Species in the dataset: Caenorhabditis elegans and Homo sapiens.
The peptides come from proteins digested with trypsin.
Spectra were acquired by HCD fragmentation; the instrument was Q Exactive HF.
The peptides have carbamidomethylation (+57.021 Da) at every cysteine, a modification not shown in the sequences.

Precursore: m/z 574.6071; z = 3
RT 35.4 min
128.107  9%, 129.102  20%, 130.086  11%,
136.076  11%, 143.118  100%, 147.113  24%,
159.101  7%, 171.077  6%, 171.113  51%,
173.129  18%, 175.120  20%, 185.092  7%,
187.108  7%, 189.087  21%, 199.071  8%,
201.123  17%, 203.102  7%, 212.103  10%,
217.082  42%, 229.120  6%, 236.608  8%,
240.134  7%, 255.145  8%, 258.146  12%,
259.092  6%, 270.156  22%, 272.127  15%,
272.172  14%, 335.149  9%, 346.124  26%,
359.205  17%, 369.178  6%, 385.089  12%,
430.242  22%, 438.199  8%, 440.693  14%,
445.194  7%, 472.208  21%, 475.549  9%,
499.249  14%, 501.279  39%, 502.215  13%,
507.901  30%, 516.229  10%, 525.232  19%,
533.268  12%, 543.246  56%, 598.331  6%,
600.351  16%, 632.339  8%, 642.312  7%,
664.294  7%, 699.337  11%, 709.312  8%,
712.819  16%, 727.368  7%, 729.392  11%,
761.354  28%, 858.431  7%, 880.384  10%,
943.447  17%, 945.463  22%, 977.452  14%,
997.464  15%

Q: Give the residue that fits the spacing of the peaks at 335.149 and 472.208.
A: The interval measures 137.059 and matches histidine (H), residue mass 137.059.

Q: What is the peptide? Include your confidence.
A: VTPPNESPSNGVAHCR
Match confidence: confident, 99%

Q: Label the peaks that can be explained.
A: 175.120 (y1 +R), 335.149 (y2 +C), 472.208 (y3 +H), 236.608 (y3²⁺), 543.246 (y4 +A), 272.127 (y4²⁺), 642.312 (y5 +V), 699.337 (y6 +G), 997.464 (y9 +PSN), 664.294 (y12²⁺ +NES), 712.819 (y13²⁺ +P), 475.549 (y13³⁺), 761.354 (y14²⁺ +P), 507.901 (y14³⁺), 201.123 (b2 +VT), 525.232 (y4-H2O), 173.129 (a2), 438.199 (int. PPNE)